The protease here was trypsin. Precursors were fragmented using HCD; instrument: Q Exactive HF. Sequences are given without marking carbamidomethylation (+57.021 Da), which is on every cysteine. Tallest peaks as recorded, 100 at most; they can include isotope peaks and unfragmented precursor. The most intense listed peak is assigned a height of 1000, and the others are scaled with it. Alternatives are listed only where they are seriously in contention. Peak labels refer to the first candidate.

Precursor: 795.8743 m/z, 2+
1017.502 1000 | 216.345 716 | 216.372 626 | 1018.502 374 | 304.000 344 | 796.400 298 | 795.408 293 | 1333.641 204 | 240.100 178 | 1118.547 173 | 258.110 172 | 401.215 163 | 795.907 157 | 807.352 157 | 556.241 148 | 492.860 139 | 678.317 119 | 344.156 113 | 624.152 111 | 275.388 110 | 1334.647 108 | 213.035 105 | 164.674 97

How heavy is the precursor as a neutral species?
Using (m/z − 1.00728) × 2, the mass is 1589.734 Da.

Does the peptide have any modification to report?
None to report.

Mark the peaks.
y3 401.215
y5 678.317
y6 807.352
y8 1017.502
y9 1118.547
y11 1333.641
b2 258.110
b2-H2O 240.100
b5-H2O 556.241
QSQ internal 344.156
y8 isotope 1018.502
y11 isotope 1334.647

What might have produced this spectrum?
EQSQTPIENYPER
Match confidence: 99%

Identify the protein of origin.
AMP deaminase (ampd2b, A0A8M3AV69), residues 155 to 167.

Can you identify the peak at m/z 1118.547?
The peak at m/z 1118.547 comes from y9, that is, the last 9 residues (TPIENYPER), charge 1+.

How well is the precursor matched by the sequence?
The expected m/z is 795.8734, making the error +1.2 ppm.